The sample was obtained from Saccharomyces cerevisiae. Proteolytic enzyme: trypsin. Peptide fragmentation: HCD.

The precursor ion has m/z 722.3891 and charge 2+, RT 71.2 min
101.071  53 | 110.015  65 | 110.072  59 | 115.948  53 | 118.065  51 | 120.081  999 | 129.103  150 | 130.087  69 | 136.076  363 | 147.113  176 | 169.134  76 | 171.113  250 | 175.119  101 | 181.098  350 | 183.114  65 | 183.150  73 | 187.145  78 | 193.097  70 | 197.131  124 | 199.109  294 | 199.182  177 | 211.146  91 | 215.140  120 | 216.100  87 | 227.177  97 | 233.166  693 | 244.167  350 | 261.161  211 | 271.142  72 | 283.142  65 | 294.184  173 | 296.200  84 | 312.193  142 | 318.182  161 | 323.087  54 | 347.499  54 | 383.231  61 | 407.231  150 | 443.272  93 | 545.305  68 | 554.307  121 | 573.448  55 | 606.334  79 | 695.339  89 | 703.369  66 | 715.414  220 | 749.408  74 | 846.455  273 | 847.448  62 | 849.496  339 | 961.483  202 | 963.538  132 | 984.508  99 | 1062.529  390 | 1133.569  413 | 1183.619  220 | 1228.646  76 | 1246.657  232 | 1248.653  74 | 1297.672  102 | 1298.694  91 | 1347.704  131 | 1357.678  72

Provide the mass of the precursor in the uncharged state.
1442.764 Da, which is the difference m/z − 1.00728 multiplied by 2.

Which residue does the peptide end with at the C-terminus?
K = lysine.

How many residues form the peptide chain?
Peptide length = 12 residues.

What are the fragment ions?
120.081,imm(F)
129.103,y1-18
130.087,y1-17
136.076,imm(Y)
147.113,y1
169.134,internal-PV-28
197.131,internal-PV
233.166,a2
244.167,y2
261.161,b2
296.200,internal-PVV
318.182,b3
407.231,y3
606.334,internal-PVVFY
849.496,y7
963.538,y8
1183.619,y10
1297.672,b11

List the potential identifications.
LFGYNPVVFYPK
Confidence: 99%